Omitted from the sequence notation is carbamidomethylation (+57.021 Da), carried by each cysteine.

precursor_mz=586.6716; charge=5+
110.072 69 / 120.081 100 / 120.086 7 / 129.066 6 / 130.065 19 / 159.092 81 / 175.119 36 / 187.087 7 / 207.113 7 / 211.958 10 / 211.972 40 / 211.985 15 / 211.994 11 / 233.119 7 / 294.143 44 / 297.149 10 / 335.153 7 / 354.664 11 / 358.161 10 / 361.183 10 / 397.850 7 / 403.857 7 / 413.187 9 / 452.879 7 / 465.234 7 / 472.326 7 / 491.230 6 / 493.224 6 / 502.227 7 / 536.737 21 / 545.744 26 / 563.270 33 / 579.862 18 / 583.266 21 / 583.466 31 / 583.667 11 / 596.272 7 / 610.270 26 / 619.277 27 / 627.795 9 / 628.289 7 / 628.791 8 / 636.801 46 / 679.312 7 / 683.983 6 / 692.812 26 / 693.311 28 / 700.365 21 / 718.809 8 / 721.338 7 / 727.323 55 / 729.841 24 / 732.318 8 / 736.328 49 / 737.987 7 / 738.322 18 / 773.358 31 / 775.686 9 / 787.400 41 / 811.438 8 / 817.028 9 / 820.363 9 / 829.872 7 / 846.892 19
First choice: RHGNQDASHSFFSWFSNHSLPEADR
ID confidence: 0.99
Alternatives: none close
Molecular formula: C128H177N41O40 | Calculated mass: 2928.3076 Da | Cleavages seen: 15 of 24 | Precursor neutral mass: 2928.322 Da | Stretches of unproven order: R1-N4, A7-H9, S16-H18, P21-E22, A23-D24
Labelled peaks:
ion	m/z
y1+	175.119
y3+	361.183
y5++	294.143
y6+	700.365
y7+	787.400
y10++	563.270
y11++	636.801
y12++	729.841
y13++	773.358
y14++	846.892
b4+	465.234
b4++	233.119
b5++	297.149
b6++	354.664
b9++	502.227
b9+++	335.153
b10++	545.744
b11++	619.277
b11+++	413.187
b12++	692.812
b13++	736.328
y11-H2O++	627.795
y11-NH3++	628.289
b9-H2O++	493.224
b10-H2O++	536.737
b11-H2O++	610.270
b13-H2O++	727.323
b14-H2O++	820.363
precursor-NH3^5	583.266
immonium H	110.072
immonium F	120.081
immonium W	159.092
precursor-NH3^5 13C	583.466
precursor-NH3^5 13C2	583.667
y11-NH3++ 13C	628.791
b12++ 13C	693.311

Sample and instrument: The sample under study is from Homo sapiens. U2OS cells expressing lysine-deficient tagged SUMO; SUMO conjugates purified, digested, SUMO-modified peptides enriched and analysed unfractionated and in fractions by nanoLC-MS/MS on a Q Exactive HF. Experimental condition: strain: U2OS; material: cells; method: Q Exactive HF; fraction: F5. The peptides come from proteins digested with trypsin. Peptides were fragmented with HCD.